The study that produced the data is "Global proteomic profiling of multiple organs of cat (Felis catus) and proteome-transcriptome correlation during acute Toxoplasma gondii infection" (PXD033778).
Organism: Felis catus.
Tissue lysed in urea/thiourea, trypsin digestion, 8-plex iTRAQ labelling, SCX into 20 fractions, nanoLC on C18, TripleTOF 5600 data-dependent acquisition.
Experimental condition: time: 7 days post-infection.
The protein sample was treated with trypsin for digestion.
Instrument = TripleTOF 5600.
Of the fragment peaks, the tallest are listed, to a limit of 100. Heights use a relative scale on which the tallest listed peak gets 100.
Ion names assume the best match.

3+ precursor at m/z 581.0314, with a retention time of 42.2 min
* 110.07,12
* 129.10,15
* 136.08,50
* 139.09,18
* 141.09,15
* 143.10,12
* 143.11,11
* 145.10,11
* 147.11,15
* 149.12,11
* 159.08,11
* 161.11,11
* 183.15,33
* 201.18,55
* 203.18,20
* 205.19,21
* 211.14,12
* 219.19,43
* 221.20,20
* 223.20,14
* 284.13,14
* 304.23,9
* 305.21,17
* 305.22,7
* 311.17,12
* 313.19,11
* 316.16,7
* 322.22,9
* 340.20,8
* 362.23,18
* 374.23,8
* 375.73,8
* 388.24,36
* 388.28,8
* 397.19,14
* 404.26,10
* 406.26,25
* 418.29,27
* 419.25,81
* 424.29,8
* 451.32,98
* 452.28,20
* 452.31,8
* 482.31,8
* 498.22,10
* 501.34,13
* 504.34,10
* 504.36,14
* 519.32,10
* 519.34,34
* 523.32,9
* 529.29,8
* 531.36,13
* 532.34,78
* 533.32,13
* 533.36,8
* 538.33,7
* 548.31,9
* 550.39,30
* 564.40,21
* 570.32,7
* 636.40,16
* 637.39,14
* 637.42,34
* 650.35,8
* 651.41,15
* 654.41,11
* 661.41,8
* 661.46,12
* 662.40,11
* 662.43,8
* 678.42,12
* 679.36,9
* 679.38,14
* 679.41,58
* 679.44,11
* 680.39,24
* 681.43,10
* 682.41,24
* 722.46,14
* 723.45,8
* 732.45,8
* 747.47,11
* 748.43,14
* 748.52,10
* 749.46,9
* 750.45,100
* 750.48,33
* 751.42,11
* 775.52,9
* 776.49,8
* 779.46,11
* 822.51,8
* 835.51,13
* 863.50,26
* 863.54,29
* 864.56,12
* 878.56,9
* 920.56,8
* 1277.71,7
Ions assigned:
| m/z | ion |
|---|---|
| 451.32 | y1 |
| 550.39 | y2 |
| 637.42 | y3 |
| 878.56 | y5 |
| 419.25 | b1 |
| 532.34 | b2 |
| 679.41 | b3 |
| 750.45 | b4 |
| 863.54 | b5 |
| 533.36 | y2-NH3 |
| 747.47 | y4-H2O |
| 523.32 | y7-NH3(2+) |
| 732.45 | b4-H2O |
| 504.34 | a2 |
| 651.41 | a3 |
Call: (+304.21)-NIFAILQSVK(+304.21)
Reliability: high, 99%
Matched intensity: 32%
Cleavages seen: 8 of 9
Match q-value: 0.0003
Protein match: Cell division cycle 73 (CDC73, A0ABI7YNT2)
Residues: 248-257
Residues the ladder does not order: L6-Q7